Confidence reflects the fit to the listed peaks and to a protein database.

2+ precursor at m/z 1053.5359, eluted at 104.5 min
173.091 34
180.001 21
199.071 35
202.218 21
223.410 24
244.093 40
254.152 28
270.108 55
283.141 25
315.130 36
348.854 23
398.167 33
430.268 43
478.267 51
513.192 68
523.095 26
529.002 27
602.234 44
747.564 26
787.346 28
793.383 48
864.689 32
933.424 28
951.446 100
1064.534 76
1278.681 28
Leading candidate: ASEAGADIITILGTAEDMSIK
Probability correct: 0.90
Modified residues: none
Theoretical neutral mass: 2105.0562 Da
Error: +0.5 ppm
Matched intensity: 57%
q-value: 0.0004
Neutral mass: 2105.057 Da
Stretches of unproven order: A1-D7, T10-I11, G13-T14, A15-D17, M18-K21
Marked peaks: [(478.27, "y4+"), (793.38, "y7+"), (951.45, "y9+"), (1064.53, "y10+"), (1278.68, "y12+"), (602.23, "b7+"), (933.42, "y9-H2O+"), (270.11, "b3-H2O+"), (398.17, "b5-H2O+"), (173.09, "int(TA)"), (244.09, "int(GAD)"), (315.13, "int(AGAD)")]

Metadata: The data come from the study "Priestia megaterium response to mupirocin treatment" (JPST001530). Derived from Priestia megaterium NBRC 15308 = ATCC 14581. Conditions of this sample: strain: NBRC 15308 (ATCC 14581). Proteins were cut into peptides with trypsin. Instrument used: Q Exactive.